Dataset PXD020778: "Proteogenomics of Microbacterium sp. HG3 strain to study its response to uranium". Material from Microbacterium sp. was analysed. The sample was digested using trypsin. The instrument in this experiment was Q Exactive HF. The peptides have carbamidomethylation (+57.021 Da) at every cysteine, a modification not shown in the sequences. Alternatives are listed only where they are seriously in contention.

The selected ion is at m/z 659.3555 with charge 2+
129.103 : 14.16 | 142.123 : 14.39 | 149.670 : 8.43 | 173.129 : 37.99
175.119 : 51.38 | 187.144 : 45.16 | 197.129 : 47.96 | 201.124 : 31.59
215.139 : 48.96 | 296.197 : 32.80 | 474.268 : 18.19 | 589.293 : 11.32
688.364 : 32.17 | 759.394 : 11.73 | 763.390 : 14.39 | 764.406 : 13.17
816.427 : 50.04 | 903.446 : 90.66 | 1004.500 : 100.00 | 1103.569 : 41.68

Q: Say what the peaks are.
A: {"175.12": "y1", "474.27": "y4", "589.29": "y5", "688.36": "y6", "759.39": "y7", "816.43": "y8", "903.45": "y9", "1004.50": "y10", "1103.57": "y11", "215.14": "b2", "197.13": "b2-18", "296.20": "b3-18", "187.14": "a2", "173.13": "internal-TV-28", "201.12": "internal-TV"}

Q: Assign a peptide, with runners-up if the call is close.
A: ITVTSGAVDAVER
Confidence in the match: confident, 99%